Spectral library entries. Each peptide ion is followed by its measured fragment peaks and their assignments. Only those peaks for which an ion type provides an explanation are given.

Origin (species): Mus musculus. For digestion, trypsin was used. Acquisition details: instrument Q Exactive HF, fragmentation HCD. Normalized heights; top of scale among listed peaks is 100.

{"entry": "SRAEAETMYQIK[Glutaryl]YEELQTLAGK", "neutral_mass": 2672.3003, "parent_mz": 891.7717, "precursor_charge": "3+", "productMz": [101.071,104.053,129.102,136.075,147.112,186.123,204.134,215.138,275.170,292.129,293.112,489.302,617.361,644.298,730.446,745.345,859.487,876.385,988.523,1039.448,1151.593,1167.508,1252.590,1280.598,1393.706], "height": [24,15,56,100,12,11,35,11,37,15,13,22,13,14,11,19,20,47,20,14,33,35,10,24,15], "ion": ["immonium Q","immonium M","y1-H2O","immonium Y","y1","y2-H2O","y2","int TL","y3","int YQ","int YE","y5","y6","b6","y7","b7","y8","b8","y9","b9","y10","b10","a11","b11","y11"]}
Conf.: 90%

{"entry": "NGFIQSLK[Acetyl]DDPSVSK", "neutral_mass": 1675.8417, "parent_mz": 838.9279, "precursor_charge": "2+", "productMz": [101.071,120.081,126.091,129.102,147.113,172.071,216.134,234.144,242.150,291.145,301.129,302.113,319.139,329.181,371.192,401.165,432.225,499.288,517.296,632.324,747.349,917.451,1030.533,1117.570,1228.599,1245.626,1358.719], "height": [7,100,9,33,10,17,5,21,7,9,8,11,92,6,9,7,5,6,73,10,10,13,7,29,12,8,8], "ion": ["immonium Q","immonium F","immonium K(ac)-NH3","y1-H2O","y1","b2","y2-H2O","y2","int IQ","a3","b3-H2O","b3-NH3","b3","int IQS","int PSVS","int K[Acetyl]DD","b4","y5-H2O","y5","y6","y7","y8","y9","y10","y11-NH3","y11","y12"]}
Conf.: 90%

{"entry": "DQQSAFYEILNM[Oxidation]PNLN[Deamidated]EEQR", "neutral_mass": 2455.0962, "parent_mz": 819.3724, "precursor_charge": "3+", "productMz": [101.071,120.081,136.075,175.119,212.102,216.097,226.083,227.066,228.134,244.093,262.085,283.143,293.112,303.177,311.138,355.124,372.150,432.219,440.179,512.208,530.218,561.262,659.272,676.288,789.371,903.415,969.393,1000.467,1147.498,1197.539,1261.539,1374.628], "height": [15,21,18,13,16,11,6,10,9,28,9,6,16,16,6,9,10,13,8,7,7,41,7,36,17,10,8,100,8,10,10,6], "ion": ["immonium Q","immonium F","immonium Y","y1","int PN","a2","b2-H2O","b2-NH3","int LN","b2","int NM[Oxidation]","int FY-CO","int YE","y2","int FY","b3-NH3","b3","y3","int FYE","b5-H2O","b5","y4","b6-H2O","y5","y6","y7","b8","y8","y9","y10-CH4SO","y10","y11"]}
Conf.: 99%

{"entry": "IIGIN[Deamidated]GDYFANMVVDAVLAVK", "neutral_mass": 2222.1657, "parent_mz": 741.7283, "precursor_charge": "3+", "productMz": [104.053,120.081,129.102,130.086,136.075,147.113,186.087,199.180,227.175,246.180,284.196,286.139,288.081,317.218,355.233,385.206,399.224,430.301,529.370,569.327,600.406,715.432,814.501,847.413,913.570,994.484,1044.605,1065.521,1158.647,1179.562], "height": [50,81,19,11,17,25,15,47,22,12,34,25,11,23,8,10,15,20,11,22,21,43,100,10,44,9,9,10,11,20], "ion": ["immonium M","immonium F","y1-H2O","y1-NH3","immonium Y","y1","int AN","a2","b2","y2","b3","int GIN[Deamidated]","int N[Deamidated]GD","y3","int AVLA","int VVDA","int IGIN[Deamidated]","y4","y5","b6","y6","y7","y8","b8","y9","b9","y10","b10","y11","b11"]}
Conf.: 95%